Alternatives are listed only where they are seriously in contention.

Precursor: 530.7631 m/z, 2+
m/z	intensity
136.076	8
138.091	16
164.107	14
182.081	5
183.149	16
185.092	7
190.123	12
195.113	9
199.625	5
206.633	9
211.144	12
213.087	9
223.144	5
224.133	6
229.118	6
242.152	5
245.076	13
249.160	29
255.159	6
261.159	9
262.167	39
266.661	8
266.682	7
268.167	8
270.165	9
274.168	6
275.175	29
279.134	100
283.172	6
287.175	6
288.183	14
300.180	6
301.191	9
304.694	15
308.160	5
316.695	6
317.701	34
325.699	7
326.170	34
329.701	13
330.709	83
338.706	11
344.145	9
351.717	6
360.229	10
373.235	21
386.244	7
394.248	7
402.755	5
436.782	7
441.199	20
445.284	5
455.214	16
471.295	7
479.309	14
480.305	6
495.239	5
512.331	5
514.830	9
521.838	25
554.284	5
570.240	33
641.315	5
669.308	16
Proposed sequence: DPLDEVLPY
ID confidence: confident
Modifications: none
Molecular formula: C49H73N9O17
Calculated monoisotopic mass: 1059.5124 Da
Precursor error: -0.7 ppm
Intensity explained: 30%
Bond coverage: 7 of 8
Source protein: Adenosine kinase (AA0117_g4449, A0A177DI48)
Precursor neutral mass: 1059.512 Da
Cleavage: one end was not made by the enzyme
Residues whose order the peaks leave open: D1-P2
Peak identities: 136.076: imm(Y), 182.081: y(1), 185.092: a(2), 213.087: b(2), 279.134: y(2), 308.160: b(3)-H2O, 326.170: b(3), 344.145: internal-DEV, 441.199: b(4), 455.214: internal-PLDE, 554.284: internal-PLDEV, 570.240: b(5), 641.315: a(6), 669.308: b(6)

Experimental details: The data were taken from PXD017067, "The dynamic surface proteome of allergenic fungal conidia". Recorded for this sample: organism: Alternaria alternata; material: resting conidia. The protease here was trypsin. Run on Q Exactive.